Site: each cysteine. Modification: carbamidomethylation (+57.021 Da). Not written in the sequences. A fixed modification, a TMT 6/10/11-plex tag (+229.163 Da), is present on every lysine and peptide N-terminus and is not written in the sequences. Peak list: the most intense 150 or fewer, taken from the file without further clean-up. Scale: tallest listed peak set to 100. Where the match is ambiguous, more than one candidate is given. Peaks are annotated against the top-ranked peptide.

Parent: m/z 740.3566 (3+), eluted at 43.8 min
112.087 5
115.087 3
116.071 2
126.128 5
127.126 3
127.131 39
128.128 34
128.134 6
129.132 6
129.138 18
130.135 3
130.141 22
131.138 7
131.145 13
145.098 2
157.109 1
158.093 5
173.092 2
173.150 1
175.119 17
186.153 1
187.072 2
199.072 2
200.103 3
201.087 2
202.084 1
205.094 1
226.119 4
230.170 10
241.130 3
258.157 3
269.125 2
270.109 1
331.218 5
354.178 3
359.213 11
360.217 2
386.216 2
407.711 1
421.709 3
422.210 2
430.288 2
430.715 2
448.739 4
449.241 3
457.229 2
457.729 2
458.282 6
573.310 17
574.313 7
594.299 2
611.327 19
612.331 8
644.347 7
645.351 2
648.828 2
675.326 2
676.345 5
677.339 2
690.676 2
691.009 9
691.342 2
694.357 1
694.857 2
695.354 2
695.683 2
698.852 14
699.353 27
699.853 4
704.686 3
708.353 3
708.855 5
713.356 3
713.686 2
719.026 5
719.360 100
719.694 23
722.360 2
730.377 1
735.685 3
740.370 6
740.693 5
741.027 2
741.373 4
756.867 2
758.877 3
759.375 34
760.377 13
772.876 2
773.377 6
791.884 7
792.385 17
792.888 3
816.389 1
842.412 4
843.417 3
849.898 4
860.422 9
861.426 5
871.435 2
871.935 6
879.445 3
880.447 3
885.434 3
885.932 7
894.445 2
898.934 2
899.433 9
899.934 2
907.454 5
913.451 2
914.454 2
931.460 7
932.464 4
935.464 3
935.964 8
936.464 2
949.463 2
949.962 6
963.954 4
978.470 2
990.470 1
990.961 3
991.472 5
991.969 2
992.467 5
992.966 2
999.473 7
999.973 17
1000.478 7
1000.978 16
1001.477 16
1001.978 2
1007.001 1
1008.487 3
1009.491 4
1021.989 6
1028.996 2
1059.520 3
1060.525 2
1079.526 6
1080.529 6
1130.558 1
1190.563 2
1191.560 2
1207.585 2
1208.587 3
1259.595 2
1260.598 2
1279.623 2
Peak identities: 175.119 [y1] | 675.326 [y5] | 359.213 [b1] | 458.282 [b2] | 573.310 [b3] | 644.347 [b4] | 759.375 [b5] | 860.422 [b6] | 931.460 [b7] | 1059.520 [b8] | 1130.558 [b9] | 1259.595 [b10] | 708.353 [b11^2+] | 772.876 [b12^2+] | 885.434 [b14^2+] | 949.463 [b15^2+] | 157.109 [y1-H2O] | 158.093 [y1-NH3] | 258.157 [y2-CH4SO] | 386.216 [y3-CH4SO] | 611.327 [y5-CH4SO] | 740.370 [y6-CH4SO] | 842.412 [b6-H2O] | 913.451 [b7-H2O] | 699.353 [b11-H2O^2+] | 331.218 [a1] | 430.288 [a2] | 719.026 [precursor-CH4SO^3+] | 354.178 [internal PQQ] | 112.087 [immonium R-NH3] | 230.170 [intact tag] | 126.128 [reporter ion] | 127.126 [reporter ion] | 127.131 [reporter ion] | 128.128 [reporter ion] | 128.134 [reporter ion] | 129.132 [reporter ion] | 129.138 [reporter ion] | 130.135 [reporter ion] | 130.141 [reporter ion] | 131.138 [reporter ion] | 131.145 [reporter ion] | 360.217 [b1 iso1] | 574.313 [b3 iso1] | 612.331 [y5-CH4SO iso1] | 645.351 [b4 iso1] | 699.853 [b11-H2O^2+ iso1] | 708.855 [b11^2+ iso1] | 741.373 [y6-CH4SO iso1] | 760.377 [b5 iso1] | 843.417 [b6-H2O iso1] | 861.426 [b6 iso1] | 914.454 [b7-H2O iso1] | 932.464 [b7 iso1] | 1060.525 [b8 iso1] | 1260.598 [b10 iso1]
Best hit: EVDADTAQAEREPQQM[Oxidation]R (0.99)
Chemical formula: C86[13C]4H148N27[15N]O35S
Calculated mass: 2218.0487 Da
Error: -0.3 ppm
Matched intensity: 49%
Protein: Glucosidase 2 subunit beta (GCS2beta, Q9VJD1)
Measured neutral mass: 2218.048 Da
Residues the ladder does not order: P13-Q14

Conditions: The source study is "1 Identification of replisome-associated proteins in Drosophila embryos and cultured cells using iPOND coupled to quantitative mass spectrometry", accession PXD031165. Species sampled: Drosophila melanogaster. Conditions of this sample: extract: iPOND streptavidin pull-down of EdU-labelled nascent chromatin; multiplexed conditions: EdU pulse and thymidine chase replicates. Digestion of the proteins employed trypsin. Fragmentation = HCD.